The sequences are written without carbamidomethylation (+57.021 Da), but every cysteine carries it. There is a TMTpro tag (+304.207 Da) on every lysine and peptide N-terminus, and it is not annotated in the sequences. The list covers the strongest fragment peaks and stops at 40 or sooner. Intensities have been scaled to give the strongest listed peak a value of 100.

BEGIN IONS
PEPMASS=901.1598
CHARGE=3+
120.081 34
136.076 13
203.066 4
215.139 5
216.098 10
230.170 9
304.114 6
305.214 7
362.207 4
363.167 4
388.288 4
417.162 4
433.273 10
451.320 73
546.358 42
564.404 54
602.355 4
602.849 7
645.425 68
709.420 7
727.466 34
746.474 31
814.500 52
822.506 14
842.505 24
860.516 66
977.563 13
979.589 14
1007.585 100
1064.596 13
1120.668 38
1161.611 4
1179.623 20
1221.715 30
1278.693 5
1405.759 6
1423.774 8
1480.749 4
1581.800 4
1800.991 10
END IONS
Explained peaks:
mz,ion
451.320,y1
564.404,y2
727.466,y3
814.500,y4
977.563,y5
1064.596,y6
1179.623,y7
1278.693,y8
1480.749,y10
1581.800,y11
433.273,b2
546.358,b3
645.425,b4
746.474,b5
860.516,b6
1007.585,b7
1120.668,b8
1221.715,b9
1423.774,b11
1161.611,y7-H2O
842.505,b6-H2O
1405.759,b11-H2O
979.589,a7
203.066,int SD
215.139,int LT
216.098,int TN
304.114,int TSD
362.207,int FLT
363.167,int TNF
417.162,int SDVD
120.081,immonium F
136.076,immonium Y
305.214,tag ion
Peptide call: GALVTNFLTSDVDSYSYLK (prob. 99%)
Molecular formula: C111[13C]14H195N23[15N]4O38
Theoretical neutral mass: 2700.4507 Da
Precursor error: +2.5 ppm
Explained intensity: 93%
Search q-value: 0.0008
Measured neutral mass: 2700.458 Da

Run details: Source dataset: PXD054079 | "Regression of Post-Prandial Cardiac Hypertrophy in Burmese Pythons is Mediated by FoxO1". The biological material was derived from Python bivittatus. Conditions of this sample: material: heart ventricle tissue; mixed: pooled feeding timepoints (TMT multiplex). Cleavage enzyme: trypsin. The mass spectrometer used for acquisition was Q Exactive HF-X. These are deconvoluted peaks, so an ion of higher charge, the precursor included, can appear at its 1+ m/z.